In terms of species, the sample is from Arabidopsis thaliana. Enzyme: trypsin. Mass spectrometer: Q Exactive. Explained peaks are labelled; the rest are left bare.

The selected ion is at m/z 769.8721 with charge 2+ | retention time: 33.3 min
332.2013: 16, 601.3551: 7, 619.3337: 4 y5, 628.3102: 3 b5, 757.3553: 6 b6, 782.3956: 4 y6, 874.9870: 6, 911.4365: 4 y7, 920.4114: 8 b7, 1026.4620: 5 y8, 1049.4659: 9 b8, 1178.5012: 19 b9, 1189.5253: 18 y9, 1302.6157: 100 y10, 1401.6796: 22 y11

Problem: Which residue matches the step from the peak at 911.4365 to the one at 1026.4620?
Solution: Gap 115.0255: aspartate (D), residue mass 115.0269.

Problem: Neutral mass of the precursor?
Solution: Evaluating 2 × (m/z − 1.00728) gives 1537.730 Da.

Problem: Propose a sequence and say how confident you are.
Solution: HVLYDEYEELTK [very high, 99%]

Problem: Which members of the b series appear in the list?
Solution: b5, b6, b7, b8 and b9.

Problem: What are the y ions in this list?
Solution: y5, y6, y7, y8, y9, y10 and y11.

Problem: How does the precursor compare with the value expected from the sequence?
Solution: Calc. m/z 769.8723, error -0.3 ppm.

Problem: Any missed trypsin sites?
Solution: No, none.